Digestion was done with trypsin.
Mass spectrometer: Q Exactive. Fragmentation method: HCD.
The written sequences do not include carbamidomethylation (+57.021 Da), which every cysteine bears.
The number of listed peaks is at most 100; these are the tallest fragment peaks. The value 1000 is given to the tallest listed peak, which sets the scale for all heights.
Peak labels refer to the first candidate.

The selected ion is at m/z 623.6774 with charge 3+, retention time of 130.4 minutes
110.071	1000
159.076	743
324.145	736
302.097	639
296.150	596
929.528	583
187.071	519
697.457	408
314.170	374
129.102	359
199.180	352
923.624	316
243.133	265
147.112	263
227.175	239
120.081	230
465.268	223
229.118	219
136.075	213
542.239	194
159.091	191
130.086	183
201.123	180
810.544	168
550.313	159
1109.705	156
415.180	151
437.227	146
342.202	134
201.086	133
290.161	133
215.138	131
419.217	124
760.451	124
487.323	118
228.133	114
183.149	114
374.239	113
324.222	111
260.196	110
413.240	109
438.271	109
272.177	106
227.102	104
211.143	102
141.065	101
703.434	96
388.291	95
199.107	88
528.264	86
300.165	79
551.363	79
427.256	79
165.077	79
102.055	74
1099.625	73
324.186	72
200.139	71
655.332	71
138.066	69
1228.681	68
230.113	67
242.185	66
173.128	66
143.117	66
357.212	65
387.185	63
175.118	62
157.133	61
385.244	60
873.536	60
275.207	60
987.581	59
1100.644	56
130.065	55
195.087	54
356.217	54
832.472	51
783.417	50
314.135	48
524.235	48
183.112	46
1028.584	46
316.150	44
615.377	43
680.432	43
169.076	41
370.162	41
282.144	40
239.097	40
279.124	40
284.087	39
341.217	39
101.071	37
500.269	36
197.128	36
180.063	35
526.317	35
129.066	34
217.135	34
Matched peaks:
159.076 a2
302.097 b3
929.528 y8
187.071 b2
314.170 internal-IEA
129.102 y1-H2O
147.112 y1
465.268 y8 2+
130.086 y1-NH3
550.313 y10 2+
415.180 b4
342.202 internal-DLL
413.240 internal-ADLL
703.434 y6
388.291 y3
528.264 b5
427.256 internal-LIEA
102.055 immonium E
1099.625 y10
655.332 internal-PESLDI
1228.681 y11
357.212 internal-DIK
387.185 a4
275.207 y2
356.217 internal-LIE
832.472 y7
314.135 internal-PES
1028.584 y9
316.150 internal-SLD
284.087 b3-H2O
500.269 a5
Interpretation: DADLLIEAVPESLDIKK
Probability correct: 99%
Mods: none
Error: -2.1 ppm
Share of listed intensity explained: 37%
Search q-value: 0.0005
Observed mass: 1868.010 Da
Residues whose order the peaks leave open: D1-A2, S12-D14